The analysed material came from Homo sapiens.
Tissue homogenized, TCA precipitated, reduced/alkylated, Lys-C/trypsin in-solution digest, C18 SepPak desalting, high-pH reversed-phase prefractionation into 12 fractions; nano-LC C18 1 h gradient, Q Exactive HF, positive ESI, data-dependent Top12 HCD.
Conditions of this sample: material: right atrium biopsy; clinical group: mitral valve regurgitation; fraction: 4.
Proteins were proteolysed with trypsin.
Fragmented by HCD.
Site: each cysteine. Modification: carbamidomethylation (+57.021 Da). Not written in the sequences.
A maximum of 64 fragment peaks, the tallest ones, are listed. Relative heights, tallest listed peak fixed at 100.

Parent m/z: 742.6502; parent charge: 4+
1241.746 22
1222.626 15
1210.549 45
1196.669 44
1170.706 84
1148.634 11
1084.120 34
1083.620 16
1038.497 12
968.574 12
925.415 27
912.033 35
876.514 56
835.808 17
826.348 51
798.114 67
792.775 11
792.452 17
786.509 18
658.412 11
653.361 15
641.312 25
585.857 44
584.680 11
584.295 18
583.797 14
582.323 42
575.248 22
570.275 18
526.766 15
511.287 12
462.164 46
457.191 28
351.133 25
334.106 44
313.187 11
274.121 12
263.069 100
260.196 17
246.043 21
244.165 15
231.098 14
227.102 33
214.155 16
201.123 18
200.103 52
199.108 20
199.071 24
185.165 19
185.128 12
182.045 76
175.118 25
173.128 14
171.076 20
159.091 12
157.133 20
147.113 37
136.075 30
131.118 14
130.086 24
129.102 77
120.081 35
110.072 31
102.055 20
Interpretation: DM[+15.9949]AQLPETEIAPAKDVAPSTVKEVGLLK isolated at M+1, 99%
Mods: oxidation on M2
Elemental formula: C130H220N32O44S
Monoisotopic mass: 2965.5682 Da
Explained intensity: 67%
Backbone bonds with an ion: 14 of 27
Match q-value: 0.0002
From protein: Microtubule-associated protein 4 (MAP4, P27816)
Observed mass: 2966.572 Da (M+1 peak)
Annotated peaks:
- 102.055: immonium E
- 129.102: y1-H2O
- 130.086: y1-NH3
- 147.113: y1
- 157.133: internal IA-CO
- 173.128: internal TV-CO
- 185.128: internal IA
- 199.071: b2-CH4SO
- 199.108: internal PE-CO
- 200.103: internal AQ
- 201.123: internal TV
- 227.102: internal PE
- 231.098: internal ET
- 260.196: y2
- 263.069: b2
- 313.187: internal AQL
- 334.106: b3
- 457.191: internal PETE
- 462.164: b4
- 511.287: internal PAKDV
- 570.275: internal PETEI
- 575.248: b5
- 582.323: internal PAKDVA
- 584.680: y17^3
- 585.857: y11^2
- 641.312: internal PETEIA
- 658.412: y6
- 786.509: y7
- 798.114: y23^3
- 835.808: y24^3
- 876.514: y17^2
- 912.033: y18^2
- 968.574: y19^2
- 1083.620: y21^2
- 1084.120: y21^2 iso1
- 1170.706: y11
- 1196.669: y23^2
- 1241.746: y12